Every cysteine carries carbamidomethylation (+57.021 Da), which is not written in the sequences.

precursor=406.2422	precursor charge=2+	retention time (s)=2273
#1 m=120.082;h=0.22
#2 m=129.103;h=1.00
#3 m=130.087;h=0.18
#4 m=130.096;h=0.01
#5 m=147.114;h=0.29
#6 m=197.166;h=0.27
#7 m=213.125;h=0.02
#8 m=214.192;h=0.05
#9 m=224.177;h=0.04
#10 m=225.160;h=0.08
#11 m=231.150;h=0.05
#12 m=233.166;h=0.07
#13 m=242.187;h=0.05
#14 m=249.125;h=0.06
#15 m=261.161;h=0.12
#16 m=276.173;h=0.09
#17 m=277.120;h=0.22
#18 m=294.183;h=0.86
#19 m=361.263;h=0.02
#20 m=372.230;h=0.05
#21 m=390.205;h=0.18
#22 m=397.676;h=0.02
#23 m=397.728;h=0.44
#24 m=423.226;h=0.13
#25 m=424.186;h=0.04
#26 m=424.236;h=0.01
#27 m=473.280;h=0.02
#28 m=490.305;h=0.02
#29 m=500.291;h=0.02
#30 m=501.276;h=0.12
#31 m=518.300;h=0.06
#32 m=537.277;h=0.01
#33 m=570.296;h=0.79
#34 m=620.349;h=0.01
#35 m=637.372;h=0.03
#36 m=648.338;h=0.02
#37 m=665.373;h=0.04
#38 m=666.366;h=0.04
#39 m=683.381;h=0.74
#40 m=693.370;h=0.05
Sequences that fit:
1. KIFEFK (prob. 99%)
Mods: none
Mass error: +7.2 ppm
Bond coverage: 5 of 5
Protein match: Calcium/calmodulin-dependent protein kinase type 1D (CAMK1D, Q8IU85)
Residues: 21-26
Organism: Homo sapiens
Observed mass: 810.470 Da
Residues the ladder does not order: none
Peak annotations: 120.082: Imm-F, 129.103: y1-H2O, 130.087: y1-NH3, 147.114: y1, 214.192: a2, 224.177: b2-H2O, 225.160: b2-NH3, 233.166: internal IF-CO, 242.187: b2, 249.125: internal FE-CO, 261.161: internal IF, 276.173: y2-H2O, 277.120: internal FE, 294.183: y2, 361.263: a3, 372.230: b3-NH3, 390.205: internal IFE, 397.728: p-NH3++, 423.226: y3, 424.186: internal FEF, 490.305: a4, 500.291: b4-H2O, 501.276: b4-NH3, 518.300: b4, 537.277: internal IFEF, 570.296: y4, 637.372: a5, 648.338: b5-NH3, 665.373: b5, 683.381: y5

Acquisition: The sample was prepared from Homo sapiens. The proteins had been digested by trypsin. Method used for fragmentation: HCD.